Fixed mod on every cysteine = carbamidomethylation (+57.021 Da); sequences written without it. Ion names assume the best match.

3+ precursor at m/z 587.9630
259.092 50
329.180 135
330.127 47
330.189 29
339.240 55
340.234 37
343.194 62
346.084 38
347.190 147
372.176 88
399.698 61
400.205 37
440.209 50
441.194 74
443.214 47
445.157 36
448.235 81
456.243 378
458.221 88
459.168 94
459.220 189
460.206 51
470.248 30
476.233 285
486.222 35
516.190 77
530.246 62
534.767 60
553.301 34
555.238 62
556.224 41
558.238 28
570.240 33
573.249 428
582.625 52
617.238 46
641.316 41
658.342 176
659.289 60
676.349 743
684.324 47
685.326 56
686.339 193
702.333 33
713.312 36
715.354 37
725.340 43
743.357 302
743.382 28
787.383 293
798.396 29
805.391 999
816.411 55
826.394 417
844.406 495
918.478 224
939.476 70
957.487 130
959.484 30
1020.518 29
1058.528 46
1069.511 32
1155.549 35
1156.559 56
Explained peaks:
y_3	347.190
y_4	476.233
y_6	676.349
y_7	805.391
y_8	918.478
b_3	343.194
b_4	458.221
b_5	573.249
b_6	686.339
b_7	743.357
b_7(2+)	372.176
b_8	844.406
b_9	957.487
y_3-18	329.180
y_6-18	658.342
y_7-18	787.383
y_10-18	1058.528
b_4-18	440.209
b_4-17	441.194
b_5-18	555.238
b_5-17	556.224
b_7-18	725.340
b_8-18	826.394
b_9-18	939.476
b_9-18(2+)	470.248
b_10-17	1069.511
b_10-18(2+)	534.767
b_11-18	1155.549
a_8	816.411
int. EE	259.092
int. VDD	330.127
int. DDD	346.084
int. LEEA	443.214
int. VDDD	445.157
int. DDDL	459.168
Ranking:
* KVDDDLGTIESLEEAK (confidence 99%)
Formula: C74H124N18O31; Calculated mass: 1760.8680 Da; Matched intensity: 78%; Bond coverage: 10 of 15; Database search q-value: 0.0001; Taxon: Homo sapiens

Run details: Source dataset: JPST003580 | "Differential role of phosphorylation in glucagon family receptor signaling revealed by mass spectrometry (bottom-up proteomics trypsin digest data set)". This sample is of Homo sapiens origin. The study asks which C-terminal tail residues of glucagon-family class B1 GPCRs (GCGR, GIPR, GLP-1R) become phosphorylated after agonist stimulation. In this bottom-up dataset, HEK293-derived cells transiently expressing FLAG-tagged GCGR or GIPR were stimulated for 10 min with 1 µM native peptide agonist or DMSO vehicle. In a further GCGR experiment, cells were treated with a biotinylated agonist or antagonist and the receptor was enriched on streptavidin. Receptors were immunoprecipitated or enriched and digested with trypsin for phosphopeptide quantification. Conditions of this sample: strain: FreeStyle 293-F; material: cells; treatment: vehicle (DMSO); time: 10 min. Digestion: trypsin.